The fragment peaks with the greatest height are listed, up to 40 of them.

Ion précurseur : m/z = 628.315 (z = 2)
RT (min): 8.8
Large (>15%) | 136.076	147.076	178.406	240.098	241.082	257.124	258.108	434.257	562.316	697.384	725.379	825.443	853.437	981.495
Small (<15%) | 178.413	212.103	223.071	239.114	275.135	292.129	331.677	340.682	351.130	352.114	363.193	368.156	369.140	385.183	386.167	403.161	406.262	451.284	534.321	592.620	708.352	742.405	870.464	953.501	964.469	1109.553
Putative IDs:
- [TMTpro]-EQYQQQQ (firm)
Mods: a TMTpro tag on the N-terminus | Formula: C47[13C]7H83N13[15N]2O19 | Theoretical neutral mass: 1254.6165 Da | Taxon: Homo sapiens | Precursor neutral mass: 1254.615 Da | Stretches of unproven order: none
Peak assignments: {"562.316": "b2", "725.379": "b3", "853.437": "b4", "257.124": "y2-18", "136.076": "imm(Y)", "434.257": "b1", "147.076": "y1", "258.108": "y2-17", "981.495": "b5", "697.384": "a3", "825.443": "a4", "385.183": "y3-18", "292.129": "internal QY", "534.321": "a2", "953.501": "a5", "275.135": "y2", "708.352": "b3-17", "964.469": "b5-17", "1109.553": "b6", "386.167": "y3-17", "406.262": "a1"}

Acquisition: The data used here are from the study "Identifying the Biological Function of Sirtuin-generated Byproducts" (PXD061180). Taxonomy: Homo sapiens. Sample conditions: strain: HCT116; material: cell lysate; extract: soluble fraction after 48-58 °C heat gradient; multiplexed treatments: water control, O-acetyl-ADP-ribose, ADP-ribose, nicotinamide, NAD, AMP (1 mM each). Protein digestion was performed with trypsin. Spectra were recorded on Orbitrap Fusion Lumos using HCD fragmentation.